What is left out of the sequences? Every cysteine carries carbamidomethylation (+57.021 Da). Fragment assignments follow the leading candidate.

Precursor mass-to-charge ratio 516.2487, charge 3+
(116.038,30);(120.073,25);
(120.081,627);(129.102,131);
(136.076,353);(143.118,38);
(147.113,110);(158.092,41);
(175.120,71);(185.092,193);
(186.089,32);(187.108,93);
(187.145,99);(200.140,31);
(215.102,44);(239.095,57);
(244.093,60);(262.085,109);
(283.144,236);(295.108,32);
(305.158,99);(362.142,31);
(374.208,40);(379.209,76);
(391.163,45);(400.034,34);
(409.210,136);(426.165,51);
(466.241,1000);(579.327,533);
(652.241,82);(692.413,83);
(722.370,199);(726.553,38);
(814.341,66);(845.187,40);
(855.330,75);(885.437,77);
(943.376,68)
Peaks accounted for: 175.120 = y1 | 379.209 = y3 | 466.241 = y4 | 579.327 = y5 | 692.413 = y6 | 262.085 = b2 | 855.330 = b8 | 158.092 = y1-NH3 | 305.158 = y2-NH3 | 652.241 = b6-H2O | 186.089 = internal-AN | 120.081 = immonium F | 136.076 = immonium Y
What it could be:
* NM(+15.99)TGYSANLISGFR [0.90]
PTMs: oxidation on M2; Molecular formula: C66H103N19O22S; Calculated mass: 1545.7246 Da; Error: -0.2 ppm; Bonds covered: 6 of 13; Taxon: Flavobacterium johnsoniae

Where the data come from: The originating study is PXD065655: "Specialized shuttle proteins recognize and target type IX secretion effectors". organism=Flavobacterium johnsoniae. The sample: strain: CJ1827 (streptomycin-resistant derivative of ATCC 17061); material: cell lysate; medium: Casitone Yeast Extract (CYE); extract: anti-GFP co-immunoprecipitation after DSSO cross-linking. Protein cleavage by trypsin. Acquisition instrument: Q Exactive Plus. These are deconvoluted peaks, so an ion of higher charge, the precursor included, can appear at its 1+ m/z.